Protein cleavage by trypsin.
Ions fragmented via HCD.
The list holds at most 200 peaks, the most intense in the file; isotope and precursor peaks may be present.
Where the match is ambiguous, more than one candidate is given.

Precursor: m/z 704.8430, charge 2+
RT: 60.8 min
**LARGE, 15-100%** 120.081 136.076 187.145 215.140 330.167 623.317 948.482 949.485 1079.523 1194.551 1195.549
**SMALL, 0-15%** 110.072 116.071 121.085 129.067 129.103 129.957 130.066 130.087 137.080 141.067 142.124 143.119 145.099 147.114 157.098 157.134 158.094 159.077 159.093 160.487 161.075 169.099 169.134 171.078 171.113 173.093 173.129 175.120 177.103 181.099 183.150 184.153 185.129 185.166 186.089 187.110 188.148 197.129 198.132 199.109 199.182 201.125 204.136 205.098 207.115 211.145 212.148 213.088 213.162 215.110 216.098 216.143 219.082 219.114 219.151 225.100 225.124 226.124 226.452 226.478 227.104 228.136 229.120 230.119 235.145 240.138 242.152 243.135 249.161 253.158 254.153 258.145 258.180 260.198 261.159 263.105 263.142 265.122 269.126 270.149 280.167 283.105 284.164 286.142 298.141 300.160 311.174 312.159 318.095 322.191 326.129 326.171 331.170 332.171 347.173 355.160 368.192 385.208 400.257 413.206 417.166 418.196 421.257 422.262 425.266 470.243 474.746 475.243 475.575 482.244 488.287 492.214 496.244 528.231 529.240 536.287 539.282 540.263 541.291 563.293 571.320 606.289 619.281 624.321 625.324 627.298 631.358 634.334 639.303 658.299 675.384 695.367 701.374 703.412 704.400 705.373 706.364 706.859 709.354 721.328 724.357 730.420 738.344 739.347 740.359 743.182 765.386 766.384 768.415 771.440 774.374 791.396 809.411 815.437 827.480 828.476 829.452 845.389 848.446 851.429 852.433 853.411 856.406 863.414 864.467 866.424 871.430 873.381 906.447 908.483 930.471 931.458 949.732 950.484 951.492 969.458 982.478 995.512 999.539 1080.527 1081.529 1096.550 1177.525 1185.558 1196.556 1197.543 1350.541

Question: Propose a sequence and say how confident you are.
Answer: TIDMPLDSDVFR [99%]

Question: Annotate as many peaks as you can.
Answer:
- 175.120: y1+
- 322.191: y2+
- 421.257: y3+
- 536.287: y4+
- 623.317: y5+
- 738.344: y6+
- 851.429: y7+
- 948.482: y8+
- 474.746: y8++
- 1079.523: y9+
- 540.263: y9++
- 1194.551: y10+
- 215.140: b2+
- 330.167: b3+
- 158.094: y1-NH3+
- 606.289: y5-NH3+
- 930.471: y8-H2O+
- 931.458: y8-NH3+
- 1177.525: y10-NH3+
- 197.129: b2-H2O+
- 312.159: b3-H2O+
- 187.145: a2+
- 183.150: PL-CO internal
- 201.125: ID-CO internal
- 211.145: PL internal
- 229.120: ID internal
- 318.095: DSD internal
- 326.171: PLD internal
- 413.206: PLDS internal
- 417.166: DSDV internal
- 528.231: PLDSD internal
- 627.298: PLDSDV internal
- 120.081: Imm-F
- 121.085: Imm-F iso1
- 184.153: PL-CO internal iso1
- 188.148: a2+ iso1
- 198.132: b2-H2O+ iso1
- 212.148: PL internal iso1
- 216.143: b2+ iso1
- 331.170: b3+ iso1
- 332.171: b3+ iso2
- 422.262: y3+ iso1
- 475.243: y8++ iso1
- 624.321: y5+ iso1
- 625.324: y5+ iso2
- 739.347: y6+ iso1
- 852.433: y7+ iso1
- 949.485: y8+ iso1
- 950.484: y8+ iso2
- 951.492: y8+ iso3
- 1080.527: y9+ iso1
- 1081.529: y9+ iso2
- 1195.549: y10+ iso1
- 1196.556: y10+ iso2

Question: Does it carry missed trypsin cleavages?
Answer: Zero missed sites.